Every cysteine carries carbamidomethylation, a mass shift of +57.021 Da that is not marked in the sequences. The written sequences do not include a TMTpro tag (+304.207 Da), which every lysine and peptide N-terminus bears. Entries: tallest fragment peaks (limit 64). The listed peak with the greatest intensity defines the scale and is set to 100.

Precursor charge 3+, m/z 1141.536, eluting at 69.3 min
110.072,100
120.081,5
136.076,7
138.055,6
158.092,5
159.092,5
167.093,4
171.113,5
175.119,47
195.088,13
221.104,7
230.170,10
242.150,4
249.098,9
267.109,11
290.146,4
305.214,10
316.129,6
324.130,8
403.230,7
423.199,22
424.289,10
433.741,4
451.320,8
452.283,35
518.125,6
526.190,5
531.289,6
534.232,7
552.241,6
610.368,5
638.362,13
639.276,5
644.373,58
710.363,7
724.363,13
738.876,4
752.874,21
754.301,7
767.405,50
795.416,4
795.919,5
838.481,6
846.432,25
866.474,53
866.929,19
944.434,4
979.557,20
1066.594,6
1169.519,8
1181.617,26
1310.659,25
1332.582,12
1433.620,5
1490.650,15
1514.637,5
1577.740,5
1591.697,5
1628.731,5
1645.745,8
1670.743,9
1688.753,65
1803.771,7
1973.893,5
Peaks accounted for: no ion series assigned
Best candidate: no confident match
Precursor neutral mass: 3421.586 Da

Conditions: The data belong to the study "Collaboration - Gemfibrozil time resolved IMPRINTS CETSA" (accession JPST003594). Material from Homo sapiens was analysed. Sample details: strain: PC3; fraction: 7. Digestion: trypsin. Fragmentation was carried out by HCD, with Q Exactive as the instrument.